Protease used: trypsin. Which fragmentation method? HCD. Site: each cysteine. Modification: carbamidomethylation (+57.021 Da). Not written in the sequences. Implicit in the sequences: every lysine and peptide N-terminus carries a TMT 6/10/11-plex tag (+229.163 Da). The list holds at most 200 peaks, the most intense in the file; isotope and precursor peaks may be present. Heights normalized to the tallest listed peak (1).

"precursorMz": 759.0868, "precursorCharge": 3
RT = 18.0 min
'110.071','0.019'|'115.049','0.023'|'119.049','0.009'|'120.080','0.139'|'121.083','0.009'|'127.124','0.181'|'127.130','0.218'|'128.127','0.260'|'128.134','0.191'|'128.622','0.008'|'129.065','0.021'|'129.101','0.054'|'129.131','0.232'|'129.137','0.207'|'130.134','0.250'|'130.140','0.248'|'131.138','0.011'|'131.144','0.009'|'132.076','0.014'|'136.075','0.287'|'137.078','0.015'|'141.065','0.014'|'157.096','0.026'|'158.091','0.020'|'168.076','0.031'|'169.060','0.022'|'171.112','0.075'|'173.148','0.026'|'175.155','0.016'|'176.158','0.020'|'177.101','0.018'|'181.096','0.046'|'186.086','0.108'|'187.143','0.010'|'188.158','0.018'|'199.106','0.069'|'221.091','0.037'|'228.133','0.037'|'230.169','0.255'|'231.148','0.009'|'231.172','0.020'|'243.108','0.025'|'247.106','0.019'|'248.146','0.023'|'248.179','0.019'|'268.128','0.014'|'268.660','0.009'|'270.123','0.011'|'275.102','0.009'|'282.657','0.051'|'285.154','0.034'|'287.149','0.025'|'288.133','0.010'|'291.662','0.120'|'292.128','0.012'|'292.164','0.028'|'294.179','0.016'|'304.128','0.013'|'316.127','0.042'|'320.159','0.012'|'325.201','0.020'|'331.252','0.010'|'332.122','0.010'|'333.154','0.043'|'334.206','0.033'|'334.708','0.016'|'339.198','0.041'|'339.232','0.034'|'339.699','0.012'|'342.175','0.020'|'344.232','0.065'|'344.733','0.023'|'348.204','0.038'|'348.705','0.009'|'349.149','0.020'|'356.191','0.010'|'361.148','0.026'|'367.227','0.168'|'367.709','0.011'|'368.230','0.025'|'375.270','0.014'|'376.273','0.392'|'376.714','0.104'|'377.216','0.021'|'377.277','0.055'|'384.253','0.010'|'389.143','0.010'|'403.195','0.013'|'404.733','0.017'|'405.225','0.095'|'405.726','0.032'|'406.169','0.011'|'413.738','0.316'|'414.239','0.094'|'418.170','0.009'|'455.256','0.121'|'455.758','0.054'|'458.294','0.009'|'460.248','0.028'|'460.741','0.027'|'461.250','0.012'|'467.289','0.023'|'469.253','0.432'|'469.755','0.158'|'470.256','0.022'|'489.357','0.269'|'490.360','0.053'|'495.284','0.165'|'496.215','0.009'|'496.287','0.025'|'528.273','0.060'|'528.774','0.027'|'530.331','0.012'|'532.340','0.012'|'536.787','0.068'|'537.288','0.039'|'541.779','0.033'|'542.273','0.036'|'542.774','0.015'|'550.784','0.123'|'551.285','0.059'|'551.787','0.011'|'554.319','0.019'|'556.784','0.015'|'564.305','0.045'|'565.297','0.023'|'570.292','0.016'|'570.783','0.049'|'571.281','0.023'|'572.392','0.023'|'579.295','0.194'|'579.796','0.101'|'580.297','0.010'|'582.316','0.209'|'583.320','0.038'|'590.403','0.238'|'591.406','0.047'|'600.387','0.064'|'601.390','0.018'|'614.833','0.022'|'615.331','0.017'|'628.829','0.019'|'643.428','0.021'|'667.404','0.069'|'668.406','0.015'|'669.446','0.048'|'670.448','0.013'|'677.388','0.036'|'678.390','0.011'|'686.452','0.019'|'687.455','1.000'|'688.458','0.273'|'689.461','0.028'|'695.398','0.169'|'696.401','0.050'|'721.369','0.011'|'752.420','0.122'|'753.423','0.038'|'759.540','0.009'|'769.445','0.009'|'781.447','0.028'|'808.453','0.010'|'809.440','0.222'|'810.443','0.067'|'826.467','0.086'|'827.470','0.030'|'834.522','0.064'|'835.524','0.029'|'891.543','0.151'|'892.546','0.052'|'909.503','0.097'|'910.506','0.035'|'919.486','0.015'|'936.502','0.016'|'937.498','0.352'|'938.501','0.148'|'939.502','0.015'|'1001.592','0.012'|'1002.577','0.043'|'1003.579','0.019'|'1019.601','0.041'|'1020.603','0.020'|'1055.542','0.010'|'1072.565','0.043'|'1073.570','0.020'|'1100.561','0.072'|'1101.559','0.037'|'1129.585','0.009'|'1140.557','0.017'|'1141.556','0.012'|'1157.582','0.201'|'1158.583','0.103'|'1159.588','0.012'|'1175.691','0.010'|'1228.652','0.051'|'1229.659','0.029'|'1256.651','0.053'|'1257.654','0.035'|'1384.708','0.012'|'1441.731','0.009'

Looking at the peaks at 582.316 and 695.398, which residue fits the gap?
Observed 113.082, residue mass 113.084, matched to leucine or isoleucine (L/I).

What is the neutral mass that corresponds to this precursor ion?
Neutral mass: 2274.239 Da; formula: (m/z − 1.00728) × 3.

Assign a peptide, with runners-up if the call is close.
HQSLGGQYGVQGFPTIK (firm, 99%)

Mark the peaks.
ion	m/z
immonium H	110.071
internal GG	115.049
immonium F	120.080
immonium F iso1	121.083
tag reporter	127.124
tag reporter	127.130
tag reporter	128.127
tag reporter	128.134
internal GV-CO	129.101
tag reporter	129.131
tag reporter	129.137
tag reporter	130.134
tag reporter	130.140
tag reporter	131.138
tag reporter	131.144
immonium Y	136.075
immonium Y iso1	137.078
internal GV	157.096
internal GQ-CO	158.091
internal LG	171.112
internal PT-H2O	181.096
internal GQ	186.086
internal PT	199.106
internal YG	221.091
internal VQ	228.133
whole tag	230.169
whole tag iso1	231.172
internal GGQ	243.108
b_2²⁺	248.146
b_3-H2O²⁺	282.657
internal GVQ	285.154
b_3²⁺	291.662
internal QY	292.128
b_3²⁺ iso1	292.164
internal YGV	320.159
internal QGF	333.154
b_4-H2O²⁺	339.198
a_1	339.232
b_4-H2O²⁺ iso1	339.699
internal GVQG	342.175
y_4²⁺	344.232
y_4²⁺ iso1	344.733
b_4²⁺	348.204
b_4²⁺ iso1	348.705
internal GQY	349.149
internal LGGQ	356.191
b_1	367.227
b_5-H2O²⁺	367.709
b_1 iso1	368.230
y_1	376.273
b_5²⁺	376.714
b_5²⁺ iso1	377.216
y_1 iso1	377.277
internal GFPT	403.195
b_6²⁺	405.225
b_6²⁺ iso1	405.726
internal GGQY	406.169
b_7-H2O²⁺	460.248
b_7-NH3²⁺	460.741
a_2	467.289
b_7²⁺	469.253
b_7²⁺ iso1	469.755
b_7²⁺ iso2	470.256
y_2	489.357
y_2 iso1	490.360
b_2	495.284
b_2 iso1	496.287
b_8-H2O²⁺	541.779
b_8-NH3²⁺	542.273
b_8-NH3²⁺ iso1	542.774
b_8²⁺	550.784
b_8²⁺ iso1	551.285
b_8²⁺ iso2	551.787
a_3	554.319
b_3-H2O	564.305
b_9-H2O²⁺	570.292
b_9-NH3²⁺	570.783
b_9-NH3²⁺ iso1	571.281
y_3-H2O	572.392
b_9²⁺	579.295
b_9²⁺ iso1	579.796
b_9²⁺ iso2	580.297
b_3	582.316
b_3 iso1	583.320
y_3	590.403
y_3 iso1	591.406
b_10²⁺	628.829
a_4	667.404
a_4 iso1	668.406
y_4-H2O	669.446
y_4-H2O iso1	670.448
b_4-H2O	677.388
b_4-H2O iso1	678.390
y_4	687.455
y_4 iso1	688.458
y_4 iso2	689.461
b_4	695.398
b_4 iso1	696.401
b_12²⁺	721.369
b_5	752.420
b_5 iso1	753.423
a_6	781.447
b_6	809.440
b_6 iso1	810.443
y_5	834.522
y_5 iso1	835.524
y_6	891.543
y_6 iso1	892.546
a_7	909.503
a_7 iso1	910.506
b_7-H2O	919.486
b_7	937.498
b_7 iso1	938.501
b_7 iso2	939.502
y_7-H2O	1001.592
y_7-NH3	1002.577
y_7-NH3 iso1	1003.579
y_7	1019.601
y_7 iso1	1020.603
a_8	1072.565
a_8 iso1	1073.570
b_8	1100.561
b_8 iso1	1101.559
a_9	1129.585
b_9-NH3	1140.557
b_9-NH3 iso1	1141.556
b_9	1157.582
b_9 iso1	1158.583
b_9 iso2	1159.588
y_9	1175.691
a_10	1228.652
a_10 iso1	1229.659
b_10	1256.651
b_10 iso1	1257.654
b_11	1384.708
b_12	1441.731

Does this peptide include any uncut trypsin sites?
Missed sites: 0.

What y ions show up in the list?
y1, y2, y3, y4, y5, y6, y7 and y9.

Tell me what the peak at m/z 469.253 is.
m/z 469.253 corresponds to b_7²⁺, i.e. the first 7 residues (HQSLGGQ), charge 2+.

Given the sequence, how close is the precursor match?
We calculate m/z 759.0915, so the error is -6.2 ppm.